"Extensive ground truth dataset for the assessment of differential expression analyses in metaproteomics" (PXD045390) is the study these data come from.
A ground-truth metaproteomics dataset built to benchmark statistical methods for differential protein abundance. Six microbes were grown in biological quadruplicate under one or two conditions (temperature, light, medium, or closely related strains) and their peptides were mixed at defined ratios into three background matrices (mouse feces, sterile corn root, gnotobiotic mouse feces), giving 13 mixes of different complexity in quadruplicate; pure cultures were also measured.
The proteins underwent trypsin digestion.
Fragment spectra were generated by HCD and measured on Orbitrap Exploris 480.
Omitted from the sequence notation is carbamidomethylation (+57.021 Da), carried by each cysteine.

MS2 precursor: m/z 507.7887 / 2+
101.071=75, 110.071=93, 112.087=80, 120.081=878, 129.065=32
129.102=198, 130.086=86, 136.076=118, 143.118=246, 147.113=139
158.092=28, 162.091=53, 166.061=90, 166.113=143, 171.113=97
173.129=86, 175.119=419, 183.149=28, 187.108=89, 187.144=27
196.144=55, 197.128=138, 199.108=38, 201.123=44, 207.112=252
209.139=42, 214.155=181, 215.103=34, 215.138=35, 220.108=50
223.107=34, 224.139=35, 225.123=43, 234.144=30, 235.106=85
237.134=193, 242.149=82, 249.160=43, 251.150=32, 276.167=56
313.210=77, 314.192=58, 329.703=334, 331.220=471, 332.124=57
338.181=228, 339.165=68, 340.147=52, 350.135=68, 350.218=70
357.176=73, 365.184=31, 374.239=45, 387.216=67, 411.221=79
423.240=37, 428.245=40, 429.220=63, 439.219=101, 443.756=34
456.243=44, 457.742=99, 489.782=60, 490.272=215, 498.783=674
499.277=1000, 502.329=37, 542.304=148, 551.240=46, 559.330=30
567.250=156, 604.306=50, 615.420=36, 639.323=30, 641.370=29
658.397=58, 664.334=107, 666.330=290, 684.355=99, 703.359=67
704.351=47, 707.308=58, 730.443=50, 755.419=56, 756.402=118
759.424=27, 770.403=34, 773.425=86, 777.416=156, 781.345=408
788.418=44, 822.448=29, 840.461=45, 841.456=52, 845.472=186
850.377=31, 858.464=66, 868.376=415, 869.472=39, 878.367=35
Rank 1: QLDVLDRR
How sure: 99%
Alternatives: nothing close
Modifications: none; Elemental formula: C42H75N15O14; Calculated monoisotopic mass: 1013.5618 Da; Share of listed intensity explained: 40%; Observed mass: 1013.563 Da
Fragment annotation:
* 101.07 = a1
* 112.09 = R-NH3 immonium
* 158.09 = y1-NH3
* 175.12 = y1
* 214.16 = a2
* 224.14 = b2-H2O
* 225.12 = b2-NH3
* 242.15 = b2
* 313.21 = y2-H2O
* 314.19 = y2-NH3
* 329.70 = y5++
* 331.22 = y2
* 339.17 = b3-H2O
* 340.15 = b3-NH3
* 357.18 = b3
* 387.22 = y6++
* 429.22 = y3-NH3
* 439.22 = b4-NH3
* 443.76 = y7++
* 456.24 = b4
* 498.78 = p-H2O++
* 499.28 = p-NH3++
* 542.30 = y4-NH3
* 559.33 = y4
* 641.37 = y5-NH3
* 658.40 = y5
* 684.36 = b6
* 755.42 = y6-H2O
* 756.40 = y6-NH3
* 773.43 = y6
* 822.45 = b7-H2O
* 840.46 = b7
Apparently also in the isolation window: FSDVNDYR/2 at m/z 508.23, with b2 235.11, y2 338.18, b3 350.14, y4 567.25, y6 781.35, y7 868.38